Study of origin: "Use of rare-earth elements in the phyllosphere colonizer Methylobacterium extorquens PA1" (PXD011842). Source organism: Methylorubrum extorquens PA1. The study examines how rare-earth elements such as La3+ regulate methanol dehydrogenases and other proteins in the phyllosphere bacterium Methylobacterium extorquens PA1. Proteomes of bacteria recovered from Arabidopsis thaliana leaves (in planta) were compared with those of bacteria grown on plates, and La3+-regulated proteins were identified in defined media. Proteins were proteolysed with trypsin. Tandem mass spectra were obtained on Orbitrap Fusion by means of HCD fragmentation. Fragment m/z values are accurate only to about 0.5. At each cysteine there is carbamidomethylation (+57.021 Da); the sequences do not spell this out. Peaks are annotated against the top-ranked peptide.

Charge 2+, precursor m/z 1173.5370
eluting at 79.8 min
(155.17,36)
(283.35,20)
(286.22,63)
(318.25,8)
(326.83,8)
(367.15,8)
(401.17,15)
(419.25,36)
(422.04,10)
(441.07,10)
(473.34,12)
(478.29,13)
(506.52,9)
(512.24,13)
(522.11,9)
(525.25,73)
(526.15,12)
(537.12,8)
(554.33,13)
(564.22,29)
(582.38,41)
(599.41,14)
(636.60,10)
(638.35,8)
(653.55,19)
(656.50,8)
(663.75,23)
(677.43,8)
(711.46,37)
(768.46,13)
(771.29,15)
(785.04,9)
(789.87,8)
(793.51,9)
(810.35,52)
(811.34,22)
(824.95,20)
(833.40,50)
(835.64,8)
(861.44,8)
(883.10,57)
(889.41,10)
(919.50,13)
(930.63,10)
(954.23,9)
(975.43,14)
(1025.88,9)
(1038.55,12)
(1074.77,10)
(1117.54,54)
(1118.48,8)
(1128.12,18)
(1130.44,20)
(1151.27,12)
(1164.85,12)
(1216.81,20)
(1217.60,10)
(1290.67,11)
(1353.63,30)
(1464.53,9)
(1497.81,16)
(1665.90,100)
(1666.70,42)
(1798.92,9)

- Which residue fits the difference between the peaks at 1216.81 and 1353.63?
  The residue mass of histidine (H) is 137.06, which matches the gap of 136.82.

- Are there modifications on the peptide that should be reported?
  No reportable modification.

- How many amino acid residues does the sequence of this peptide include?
  19 residues in total.

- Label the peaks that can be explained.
  401.17  b4-18 or y3-18
419.25  y3 or b4
554.33  a5
564.22  b5-18
582.38  b5
653.55  a6
677.43  y10^2
711.46  y5
785.04  y12^2
833.40  y13^2
861.44  b8-18
883.10  y14^2
975.43  b9-18
1117.54  y8
1118.48  y8 M+1
1130.44  b10
1164.85  parent-18^2
1216.81  y9
1353.63  y10
1665.90  y13
1798.92  b15

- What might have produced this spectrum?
  TGLFYVPTNHVCMDYEPFR
Match probability: 99%

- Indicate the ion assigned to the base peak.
  The peak at m/z 1665.90 is y13: the last 13 residues (PTNHVCMDYEPFR), charge 1+.